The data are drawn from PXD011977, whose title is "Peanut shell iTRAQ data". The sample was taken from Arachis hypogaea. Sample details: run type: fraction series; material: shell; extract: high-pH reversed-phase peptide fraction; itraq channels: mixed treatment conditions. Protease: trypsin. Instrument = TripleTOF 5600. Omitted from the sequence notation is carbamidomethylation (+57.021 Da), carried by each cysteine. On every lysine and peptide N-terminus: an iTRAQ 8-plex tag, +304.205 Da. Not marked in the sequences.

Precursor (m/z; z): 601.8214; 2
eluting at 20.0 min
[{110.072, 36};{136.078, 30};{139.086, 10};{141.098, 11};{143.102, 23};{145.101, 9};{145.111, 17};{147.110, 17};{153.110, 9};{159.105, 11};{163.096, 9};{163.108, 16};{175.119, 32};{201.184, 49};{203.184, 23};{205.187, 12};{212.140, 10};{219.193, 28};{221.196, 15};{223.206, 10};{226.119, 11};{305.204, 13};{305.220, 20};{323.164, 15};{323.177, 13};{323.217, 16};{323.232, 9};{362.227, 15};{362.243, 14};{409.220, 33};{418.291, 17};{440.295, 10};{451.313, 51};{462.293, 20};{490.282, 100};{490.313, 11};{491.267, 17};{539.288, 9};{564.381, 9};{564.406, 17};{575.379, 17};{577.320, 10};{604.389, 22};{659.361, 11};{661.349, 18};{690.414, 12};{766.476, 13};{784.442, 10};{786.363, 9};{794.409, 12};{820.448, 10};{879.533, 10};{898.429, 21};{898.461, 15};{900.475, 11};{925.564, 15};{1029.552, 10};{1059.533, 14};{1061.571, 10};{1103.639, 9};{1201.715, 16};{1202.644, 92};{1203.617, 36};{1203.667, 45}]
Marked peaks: imm Y 136.078; y1 175.119; y3 409.220; b1 418.291; prec 1202.644
Putative peptide: LNFDAYR, probability 0.90
Mods: only the fixed ones | Elemental formula: C48[13C]7H83N14[15N]O15 | Theoretical neutral mass: 1201.6398 Da | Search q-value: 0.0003 | Stretches of unproven order: N2-D4, A5-Y6